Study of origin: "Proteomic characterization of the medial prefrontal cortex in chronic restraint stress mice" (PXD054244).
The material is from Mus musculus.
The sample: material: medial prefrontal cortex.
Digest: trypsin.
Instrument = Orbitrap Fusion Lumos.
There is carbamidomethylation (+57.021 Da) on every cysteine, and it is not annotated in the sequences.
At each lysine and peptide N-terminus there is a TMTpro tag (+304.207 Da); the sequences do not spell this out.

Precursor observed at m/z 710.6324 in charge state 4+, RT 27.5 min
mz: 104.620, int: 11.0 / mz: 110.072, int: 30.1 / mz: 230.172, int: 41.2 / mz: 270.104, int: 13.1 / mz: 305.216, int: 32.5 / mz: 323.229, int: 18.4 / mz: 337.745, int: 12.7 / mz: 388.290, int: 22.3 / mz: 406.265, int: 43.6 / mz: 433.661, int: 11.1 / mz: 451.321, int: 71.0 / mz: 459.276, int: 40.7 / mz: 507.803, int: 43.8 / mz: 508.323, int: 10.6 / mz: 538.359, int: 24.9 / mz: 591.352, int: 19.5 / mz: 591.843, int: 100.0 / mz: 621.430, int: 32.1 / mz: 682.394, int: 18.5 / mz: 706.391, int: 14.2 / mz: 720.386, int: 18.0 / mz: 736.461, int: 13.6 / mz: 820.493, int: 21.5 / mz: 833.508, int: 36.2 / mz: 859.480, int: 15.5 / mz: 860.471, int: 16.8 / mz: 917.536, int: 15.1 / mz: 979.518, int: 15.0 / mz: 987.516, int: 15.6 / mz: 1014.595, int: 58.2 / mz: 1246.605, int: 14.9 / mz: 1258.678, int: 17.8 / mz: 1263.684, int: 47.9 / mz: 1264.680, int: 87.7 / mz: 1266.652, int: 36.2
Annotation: {"immonium H": 110.072, "cleaved tag": 305.216, "y1": 451.321, "b5(2+)": 591.843, "y3": 621.430, "b7(2+)": 720.386, "y4": 736.461, "y5": 833.508, "y9": 1263.684}
Candidates: {"DCAVKPCHSDEVPDGIK": 0.90}
Modified residues: only the fixed ones | Molecular formula: C103[13C]21H202N26[15N]6O38S2 | Calculated mass: 2838.4826 Da | Cleavages seen: 7 of 16 | Organism: Mus musculus | Observed mass: 2838.500 Da